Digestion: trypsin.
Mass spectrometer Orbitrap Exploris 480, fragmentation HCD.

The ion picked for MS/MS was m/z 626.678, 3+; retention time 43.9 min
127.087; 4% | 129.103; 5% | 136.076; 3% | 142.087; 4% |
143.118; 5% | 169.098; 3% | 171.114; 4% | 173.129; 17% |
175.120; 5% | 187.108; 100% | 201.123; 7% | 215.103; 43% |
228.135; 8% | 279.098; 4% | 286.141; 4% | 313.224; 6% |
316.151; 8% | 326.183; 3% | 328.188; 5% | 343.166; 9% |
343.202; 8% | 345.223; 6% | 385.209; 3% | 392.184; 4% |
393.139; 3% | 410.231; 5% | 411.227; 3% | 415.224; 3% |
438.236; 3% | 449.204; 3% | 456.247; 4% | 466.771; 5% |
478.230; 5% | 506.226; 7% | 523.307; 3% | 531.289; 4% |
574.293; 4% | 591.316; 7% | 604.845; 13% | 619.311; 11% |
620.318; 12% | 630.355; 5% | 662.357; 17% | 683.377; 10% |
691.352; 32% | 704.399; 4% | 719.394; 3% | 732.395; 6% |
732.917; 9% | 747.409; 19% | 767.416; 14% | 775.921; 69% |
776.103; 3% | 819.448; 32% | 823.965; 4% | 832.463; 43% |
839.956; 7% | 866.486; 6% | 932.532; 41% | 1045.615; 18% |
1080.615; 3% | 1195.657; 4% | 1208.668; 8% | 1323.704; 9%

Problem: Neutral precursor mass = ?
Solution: Take the m/z, subtract 1.00728, multiply what remains by 3, and you get 1877.012 Da.

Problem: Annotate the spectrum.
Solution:
  175.120 y1
  620.318 y5
  691.352 y6
  819.448 y7
  410.231 y7++
  932.532 y8
  466.771 y8++
  1045.615 y9
  523.307 y9++
  1208.668 y10
  604.845 y10++
  1323.704 y11
  662.357 y11++
  747.409 y13++
  775.921 y14++
  832.463 y15++
  215.103 b2
  328.188 b3
  385.209 b4
  326.183 y3-NH3
  767.416 y14-NH3++
  187.108 a2
  143.118 LG-CO internal
  169.098 PA internal
  171.114 LG internal
  228.135 LGG internal
  279.098 DY internal
  286.141 GID internal
  313.224 LKA internal
  392.184 IDY internal
  449.204 GIDY internal
  136.076 Imm-Y

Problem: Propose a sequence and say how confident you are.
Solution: DVLGGIDYILKANYPAR (99%)

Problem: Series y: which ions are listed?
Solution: y1, y5, y6, y7, y8, y9, y10, y11, y13, y14 and y15.

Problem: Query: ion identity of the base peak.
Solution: For m/z 187.108, the assignment is a2: the first 2 residues (DV), charge 1+, minus CO.

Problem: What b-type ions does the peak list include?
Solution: b2, b3 and b4.